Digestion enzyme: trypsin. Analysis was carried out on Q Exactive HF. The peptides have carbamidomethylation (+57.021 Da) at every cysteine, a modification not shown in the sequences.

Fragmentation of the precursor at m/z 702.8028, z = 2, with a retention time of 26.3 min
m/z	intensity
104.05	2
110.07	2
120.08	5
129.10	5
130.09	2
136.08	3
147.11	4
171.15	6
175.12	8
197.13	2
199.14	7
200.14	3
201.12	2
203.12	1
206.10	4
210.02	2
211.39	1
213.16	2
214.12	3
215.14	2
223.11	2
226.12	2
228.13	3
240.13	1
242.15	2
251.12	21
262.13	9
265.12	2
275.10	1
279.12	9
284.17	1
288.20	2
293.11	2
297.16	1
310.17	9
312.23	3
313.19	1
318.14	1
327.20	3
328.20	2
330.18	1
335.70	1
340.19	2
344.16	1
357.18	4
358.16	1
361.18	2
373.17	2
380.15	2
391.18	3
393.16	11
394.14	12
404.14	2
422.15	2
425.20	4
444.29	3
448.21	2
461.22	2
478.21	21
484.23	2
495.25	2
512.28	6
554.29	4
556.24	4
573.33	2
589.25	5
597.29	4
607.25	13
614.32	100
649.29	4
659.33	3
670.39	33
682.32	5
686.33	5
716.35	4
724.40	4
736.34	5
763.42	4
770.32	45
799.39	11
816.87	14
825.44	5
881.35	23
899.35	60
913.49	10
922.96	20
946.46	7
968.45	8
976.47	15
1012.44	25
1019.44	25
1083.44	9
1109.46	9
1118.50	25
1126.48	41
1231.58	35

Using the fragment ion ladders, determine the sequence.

From precursor m/z 702.8028 and charge 2+, the neutral mass comes to 1403.591 Da.

y series, C-terminal residue first, counted from water plus a proton (19.018):
y1 147.11: +128.09 = K
y2 262.13: +115.02 = D
y3 391.18: +129.05 = E
y4 478.21: +87.03 = S
y5 607.25: +129.04 = E
y6 770.32: +163.07 = Y
y7 899.35: +129.03 = E
y8 1012.44: +113.09 = L/I
y9 1126.48: +114.04 = N
The whole peptide (MH+) lies 278.12 above the last y ion, matching a gap, perhaps F + M

With a proton (1.007) as the starting point, the b ladder from the N-terminus reads:
b2 279.12: +278.11 = a gap, perhaps F + M
b3 393.16: +114.04 = N

Together the steps give {278.11}NLEYESEDK, with each open stretch written as its mass. Read L as L or I.

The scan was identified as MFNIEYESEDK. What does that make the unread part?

The gap of 278.11 is MF, calculated 278.109.
Peptide mass: 1403.591 Da (calculated).

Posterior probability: 0.99
Ion assignments: [(147.11, "y1+"), (262.13, "y2+"), (391.18, "y3+"), (478.21, "y4+"), (607.25, "y5+"), (770.32, "y6+"), (899.35, "y7+"), (1012.44, "y8+"), (1126.48, "y9+"), (279.12, "b2+"), (393.16, "b3+"), (129.10, "y1-H2O+"), (130.09, "y1-NH3+"), (373.17, "y3-H2O+"), (589.25, "y5-H2O+"), (881.35, "y7-H2O+"), (1109.46, "y9-NH3+"), (251.12, "a2+"), (357.18, "internal NIE"), (380.15, "internal YES"), (404.14, "internal EYE-H2O"), (422.15, "internal EYE"), (104.05, "immonium M"), (120.08, "immonium F"), (136.08, "immonium Y")]